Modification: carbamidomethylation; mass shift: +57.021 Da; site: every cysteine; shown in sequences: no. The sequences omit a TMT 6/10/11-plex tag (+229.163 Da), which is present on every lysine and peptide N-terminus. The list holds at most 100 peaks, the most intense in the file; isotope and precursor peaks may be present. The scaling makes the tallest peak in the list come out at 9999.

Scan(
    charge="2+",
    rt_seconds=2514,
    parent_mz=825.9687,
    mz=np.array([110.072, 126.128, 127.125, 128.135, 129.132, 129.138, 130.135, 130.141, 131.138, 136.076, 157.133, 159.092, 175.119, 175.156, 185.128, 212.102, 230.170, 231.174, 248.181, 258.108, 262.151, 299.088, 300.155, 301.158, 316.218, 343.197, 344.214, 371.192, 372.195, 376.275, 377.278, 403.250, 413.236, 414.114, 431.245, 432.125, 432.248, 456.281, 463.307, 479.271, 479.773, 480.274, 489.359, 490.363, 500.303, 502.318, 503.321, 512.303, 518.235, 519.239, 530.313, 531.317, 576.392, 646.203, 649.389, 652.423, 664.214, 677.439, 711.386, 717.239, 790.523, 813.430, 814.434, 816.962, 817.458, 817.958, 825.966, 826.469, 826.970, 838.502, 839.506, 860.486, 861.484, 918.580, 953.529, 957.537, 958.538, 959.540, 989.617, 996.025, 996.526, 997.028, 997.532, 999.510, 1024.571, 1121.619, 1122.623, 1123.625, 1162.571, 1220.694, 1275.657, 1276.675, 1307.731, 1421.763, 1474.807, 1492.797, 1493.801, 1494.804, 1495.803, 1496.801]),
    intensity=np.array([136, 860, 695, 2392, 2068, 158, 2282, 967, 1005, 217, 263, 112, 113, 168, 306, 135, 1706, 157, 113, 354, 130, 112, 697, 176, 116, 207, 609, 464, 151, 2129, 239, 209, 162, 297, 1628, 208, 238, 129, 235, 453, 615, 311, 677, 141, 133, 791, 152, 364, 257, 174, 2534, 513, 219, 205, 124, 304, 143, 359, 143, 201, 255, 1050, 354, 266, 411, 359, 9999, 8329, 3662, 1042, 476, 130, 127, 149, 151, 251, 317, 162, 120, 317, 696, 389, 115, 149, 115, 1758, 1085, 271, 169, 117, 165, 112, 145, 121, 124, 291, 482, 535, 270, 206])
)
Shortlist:
  NSVPADWYLK (99%)
Chemical formula: C72[13C]8H121N15[15N]2O20; Matched intensity: 81%; Source protein: Helix-turn-helix transcriptional regulator (DQK91_01655, A0A6P1ZLK0); Residues: 41-50; Observed mass: 1649.923 Da; Residues whose order the peaks leave open: none
Ion assignments:
126.128,tag reporter
127.125,tag reporter
128.135,tag reporter
129.132,tag reporter
129.138,tag reporter
130.135,tag reporter
130.141,tag reporter
131.138,tag reporter
136.076,immonium Y
159.092,immonium W
230.170,intact tag
231.174,intact tag+i
316.218,a1
344.214,b1
376.275,y1
377.278,y1+i
403.250,a2
413.236,b2-18
431.245,b2
432.248,b2+i
489.359,y2
490.363,y2+i
502.318,a3
503.321,a3+i
512.303,b3-18
530.313,b3
531.317,b3+i
652.423,y3
813.430,b6
814.434,b6+i
816.962,parent-18^2
817.458,parent-17^2
817.958,parent-17^2+i
825.966,parent^2
826.469,parent^2+i
826.970,parent^2+2i
838.502,y4
839.506,y4+i
953.529,y5
999.510,b7
1024.571,y6
1121.619,y7
1122.623,y7+i
1123.625,y7+2i
1162.571,b8
1220.694,y8
1275.657,b9
1307.731,y9

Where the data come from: The material is from Oceanidesulfovibrio marinus. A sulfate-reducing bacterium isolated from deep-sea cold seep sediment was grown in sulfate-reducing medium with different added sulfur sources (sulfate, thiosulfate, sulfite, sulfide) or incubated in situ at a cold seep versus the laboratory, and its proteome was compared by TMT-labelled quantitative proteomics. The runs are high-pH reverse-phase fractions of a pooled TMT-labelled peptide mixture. Recorded for this sample: run type: fraction series; strain: CS1; material: cells. The sample was digested using trypsin. Precursors were fragmented using HCD; instrument: Q Exactive Plus.